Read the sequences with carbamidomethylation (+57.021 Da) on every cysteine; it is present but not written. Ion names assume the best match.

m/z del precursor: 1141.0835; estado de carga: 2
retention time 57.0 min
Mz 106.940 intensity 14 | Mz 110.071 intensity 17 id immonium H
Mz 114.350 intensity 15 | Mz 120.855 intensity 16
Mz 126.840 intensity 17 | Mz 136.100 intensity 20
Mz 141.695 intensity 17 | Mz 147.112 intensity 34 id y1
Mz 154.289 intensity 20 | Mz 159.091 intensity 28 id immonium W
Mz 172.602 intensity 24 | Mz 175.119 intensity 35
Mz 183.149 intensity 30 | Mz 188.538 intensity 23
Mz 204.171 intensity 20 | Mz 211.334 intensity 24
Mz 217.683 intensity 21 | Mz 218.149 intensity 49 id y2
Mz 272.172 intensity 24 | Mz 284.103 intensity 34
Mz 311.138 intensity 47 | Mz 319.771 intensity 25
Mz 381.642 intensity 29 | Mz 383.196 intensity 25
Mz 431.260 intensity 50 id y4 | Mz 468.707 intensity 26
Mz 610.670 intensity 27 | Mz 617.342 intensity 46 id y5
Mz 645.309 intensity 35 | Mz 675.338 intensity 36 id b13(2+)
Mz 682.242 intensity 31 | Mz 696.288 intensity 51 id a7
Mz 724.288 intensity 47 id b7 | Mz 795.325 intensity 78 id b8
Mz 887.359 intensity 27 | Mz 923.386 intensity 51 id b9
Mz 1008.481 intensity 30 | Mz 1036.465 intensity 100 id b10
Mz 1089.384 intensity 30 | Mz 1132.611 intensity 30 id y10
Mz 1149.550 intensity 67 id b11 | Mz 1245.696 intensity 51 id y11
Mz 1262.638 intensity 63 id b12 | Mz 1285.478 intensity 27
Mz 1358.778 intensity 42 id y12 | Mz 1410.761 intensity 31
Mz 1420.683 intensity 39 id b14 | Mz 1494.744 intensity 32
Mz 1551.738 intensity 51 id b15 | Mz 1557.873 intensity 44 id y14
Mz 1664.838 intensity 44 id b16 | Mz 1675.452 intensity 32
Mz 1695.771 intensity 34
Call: IDAGDDHAQLIISAMIWNVAK (almost certain, 99%)
Elemental formula: C101H161N27O31S | Calculated monoisotopic mass: 2280.1573 Da | Matched intensity: 55% | Residues whose order the peaks leave open: I1-H7, N18-V19

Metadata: The sample under study is from Prevotella intermedia ATCC 25611 = DSM 20706. Sample conditions: strain: ATCC 25611. Digestion enzyme: trypsin. Run on Orbitrap Fusion Lumos.